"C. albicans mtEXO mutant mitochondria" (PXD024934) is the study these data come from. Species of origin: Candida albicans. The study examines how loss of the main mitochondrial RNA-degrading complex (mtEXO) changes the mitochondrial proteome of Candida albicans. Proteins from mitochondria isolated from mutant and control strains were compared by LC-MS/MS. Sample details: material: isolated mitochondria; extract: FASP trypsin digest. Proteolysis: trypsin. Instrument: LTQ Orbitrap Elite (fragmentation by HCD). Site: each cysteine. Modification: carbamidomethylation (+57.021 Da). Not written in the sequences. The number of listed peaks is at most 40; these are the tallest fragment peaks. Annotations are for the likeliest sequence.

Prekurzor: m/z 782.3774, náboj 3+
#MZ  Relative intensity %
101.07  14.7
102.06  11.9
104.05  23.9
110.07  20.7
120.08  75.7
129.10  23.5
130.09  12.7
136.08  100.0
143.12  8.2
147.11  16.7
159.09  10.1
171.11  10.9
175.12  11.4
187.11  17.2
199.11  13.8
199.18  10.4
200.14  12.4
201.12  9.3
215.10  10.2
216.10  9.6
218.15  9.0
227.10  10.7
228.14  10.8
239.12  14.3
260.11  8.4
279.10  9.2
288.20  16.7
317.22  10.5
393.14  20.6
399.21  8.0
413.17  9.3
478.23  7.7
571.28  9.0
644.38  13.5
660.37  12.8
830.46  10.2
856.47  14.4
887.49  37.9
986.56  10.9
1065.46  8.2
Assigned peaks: 147.11 is y1+ +K; 218.15 is y2+ +A; 317.22 is y3+ +V; 660.37 is y6+ +EDV; 830.46 is y8+ +GI; 887.49 is y9+ +G; 986.56 is y10+ +V; 279.10 is b2+ +YD; 393.14 is b3+ +N; 1065.46 is b9+; 129.10 is y1-H2O+; 130.09 is y1-NH3+; 200.14 is y2-H2O+; 201.12 is y2-NH3+; 143.12 is internal GI-CO; 171.11 is internal GI; 187.11 is internal DV-CO; 199.11 is internal PE-CO; 215.10 is internal DV; 227.10 is internal PE; 228.14 is internal NL; 413.17 is internal PEN[Deamidated]A; 102.06 is imm. E; 104.05 is imm. M; 120.08 is imm. F; 136.08 is imm. Y
Assignment: YDNLPEN[Deamidated]AFYMVGGIEDVVAK
Reliability: strong
PTMs: deamidation on N7
Formula: C106H157N23O35S
Error: +7.3 ppm
Explained intensity: 75%
Bond coverage: 10 of 20
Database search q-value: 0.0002
Source protein: ATP synthase subunit beta (ATP2, A0A1D8PKZ9)
Organism: Candida albicans
Neutral mass: 2344.110 Da
Residues whose order the peaks leave open: Y1-D2, L4-F9, Y10-M11, G14-I15, E16-V18